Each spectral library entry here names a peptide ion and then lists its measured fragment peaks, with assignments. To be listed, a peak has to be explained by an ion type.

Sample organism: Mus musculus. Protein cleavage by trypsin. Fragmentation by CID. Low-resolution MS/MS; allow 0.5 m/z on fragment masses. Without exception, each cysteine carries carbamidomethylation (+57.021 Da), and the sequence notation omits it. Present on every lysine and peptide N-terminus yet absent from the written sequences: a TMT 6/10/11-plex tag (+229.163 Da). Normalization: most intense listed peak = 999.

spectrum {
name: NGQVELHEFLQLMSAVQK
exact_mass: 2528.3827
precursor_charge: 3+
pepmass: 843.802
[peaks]
376.27  261 = y1
504.36  559 = y2
505.41  98 = y2 13C
568.96  227 = b8^2+
603.51  380 = y3
604.44  149 = y3 13C
642.58  279 = b9^2+
674.50  377 = y4
675.56  119 = y4 13C
699.25  314 = b10^2+
761.49  400 = y5
819.44  300 = b12^2+
870.71  91 = b6
885.33  786 = b13^2+
892.60  496 = y6
893.56  180 = y6 13C
928.85  544 = b14^2+
964.36  451 = b15^2+
1005.74  240 = y7
1006.72  128 = y7 13C
1013.93  999 = b16^2+
1077.96  920 = b17^2+
1133.74  130 = y8
1134.71  99 = y8 13C
}
Confidence: secure, 99%

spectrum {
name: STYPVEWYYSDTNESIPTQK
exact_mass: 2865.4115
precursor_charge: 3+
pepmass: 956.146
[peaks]
351.79  40 = y4^2+
581.34  121 = b3
582.44  55 = b3 13C
684.50  29 = y4-H2O
702.49  999 = y4
703.49  344 = y4 13C
777.45  33 = b5
815.54  24 = y5
888.07  34 = y13^2+
902.52  103 = y6
903.59  38 = y6 13C
906.46  95 = b6
907.47  44 = b6 13C
983.31  531 = b14^2+
1017.80  210 = b15-H2O^2+
1074.45  885 = b16-H2O^2+ or b7-H2O
1083.43  207 = b16^2+
1092.64  88 = b7
1093.64  39 = b7 13C
1255.64  56 = b8
1418.80  60 = b9
1505.78  28 = b10
}
Confidence: secure, 99%

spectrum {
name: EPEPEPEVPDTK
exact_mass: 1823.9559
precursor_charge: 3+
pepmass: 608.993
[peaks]
345.28  400 = y4^2+
376.30  113 = y1
507.91  367 = y7^2+
568.84  999 = b8^2+
585.14  157 = b3
689.42  485 = y4
811.47  277 = b5
1037.51  68 = b7
1136.52  318 = b8
}
Confidence: secure, 99%

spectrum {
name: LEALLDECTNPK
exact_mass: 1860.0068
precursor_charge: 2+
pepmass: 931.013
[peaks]
376.20  378 = y1
473.39  639 = y2
543.48  295 = b3
656.59  293 = b4
848.54  457 = y5
884.77  999 = b6
921.93  847 = precursor-H2O^2+
977.60  494 = y6
1013.72  352 = b7
1092.59  546 = y7
1205.79  404 = y8
1388.67  478 = b10
}
Confidence: secure, 99%

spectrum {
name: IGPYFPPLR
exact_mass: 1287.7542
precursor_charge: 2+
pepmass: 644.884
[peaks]
343.28  286 = b1
400.26  181 = b2
465.36  102 = y4-NH3
482.39  283 = y4
635.92  507 = precursor-H2O^2+
660.43  170 = b4
779.47  195 = a5
807.54  826 = b5
889.60  318 = y7
946.52  999 = y8
947.51  101 = y8 13C
1114.70  275 = b8
}
Confidence: secure, 99%